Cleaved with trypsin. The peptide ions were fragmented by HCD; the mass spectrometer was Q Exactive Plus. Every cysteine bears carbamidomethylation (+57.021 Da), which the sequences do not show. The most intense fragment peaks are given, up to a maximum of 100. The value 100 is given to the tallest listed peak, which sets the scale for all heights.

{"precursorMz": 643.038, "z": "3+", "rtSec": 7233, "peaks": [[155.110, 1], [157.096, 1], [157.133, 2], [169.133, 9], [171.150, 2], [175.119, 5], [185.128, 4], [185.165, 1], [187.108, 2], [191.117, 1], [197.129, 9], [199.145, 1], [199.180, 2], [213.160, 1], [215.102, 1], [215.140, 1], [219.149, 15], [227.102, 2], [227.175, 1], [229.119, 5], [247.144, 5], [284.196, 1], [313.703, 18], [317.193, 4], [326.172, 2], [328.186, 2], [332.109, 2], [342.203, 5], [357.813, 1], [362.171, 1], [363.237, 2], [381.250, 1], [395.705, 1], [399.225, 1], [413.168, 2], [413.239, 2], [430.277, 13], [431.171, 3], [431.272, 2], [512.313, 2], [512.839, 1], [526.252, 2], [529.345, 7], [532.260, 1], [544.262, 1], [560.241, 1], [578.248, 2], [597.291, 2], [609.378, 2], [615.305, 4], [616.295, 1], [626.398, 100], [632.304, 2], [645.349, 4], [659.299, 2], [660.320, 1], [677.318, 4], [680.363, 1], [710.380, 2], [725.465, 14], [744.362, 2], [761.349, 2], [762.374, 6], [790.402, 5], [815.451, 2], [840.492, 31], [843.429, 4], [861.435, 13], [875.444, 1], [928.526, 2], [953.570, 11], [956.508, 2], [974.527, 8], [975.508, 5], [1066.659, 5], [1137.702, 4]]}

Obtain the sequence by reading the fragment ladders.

The neutral mass of the precursor (m/z 643.038, 3+) is 1926.092 Da.

y series, reading in from the C-terminus, initial value water plus a proton (19.018):
y1 175.119: +156.101 = R
y3 317.193: +142.074 = tentatively A + A
y4 430.277: +113.084 = L/I
y5 529.345: +99.068 = V
y6 626.398: +97.053 = P
y7 725.465: +99.067 = V
y8 840.492: +115.027 = D
y9 953.570: +113.078 = L/I
y10 1066.659: +113.089 = L/I
y11 1137.702: +71.043 = A
The whole peptide (MH+) lies 789.40 above the last y ion, matching a gap, not read here

b series, reading in from the N-terminus, initial value a proton (1.007):
b2 247.144: +246.137 = a gap that fits F + V (order open)
b(n) 578.248: +331.104 = a gap, not read here
b(n) 677.318: +99.070 = V
b(n) 790.402: +113.084 = L/I
b(n) 861.435: +71.033 = A
b(n) 974.527: +113.092 = L/I

Reading, N- to C-terminus: {246.137}{331.104}VLALLDVPVL{142.074}R (unresolved stretches are given as masses). Mass does not tell L from I, so L stands for either.

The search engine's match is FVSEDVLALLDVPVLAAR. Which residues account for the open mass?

The gap of 246.137 is FV, calculated 246.137.
The gap of 331.104 is SED, calculated 331.102.
The gap of 142.074 is AA, calculated 142.074.
Peptide mass: 1926.083 Da (calculated).

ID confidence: 0.90
Interpreted peaks: y6 at 626.398; y8 at 840.492; y6^2+ at 313.703; a2 at 219.149; y7 at 725.465; y4 at 430.277; b8 at 861.435; y9 at 953.570; internal-VP at 197.129; internal-VP-CO at 169.133; b9 at 974.527; y5 at 529.345; b2 at 247.144; internal-LLD at 342.203; y1 at 175.119; y10 at 1066.659; internal-LD at 229.119; b7 at 790.402; y3 at 317.193; y11 at 1137.702; b6 at 677.318; b8-H2O at 843.429; internal-LA at 185.128; internal-LA-CO at 157.133; internal-SED at 332.109; b5 at 578.248; internal-DVL at 328.186; b6-H2O at 659.299; internal-ALLD at 413.239; internal-LL-CO at 199.180; internal-VS at 187.108; y7^2+ at 363.237; b9-H2O at 956.508; b5-H2O at 560.241; internal-VL-CO at 185.165; internal-PVLA at 381.250; internal-LL at 227.175; internal-DV at 215.102; internal-VL at 213.160; internal-VLA at 284.196; internal-DVLA at 399.225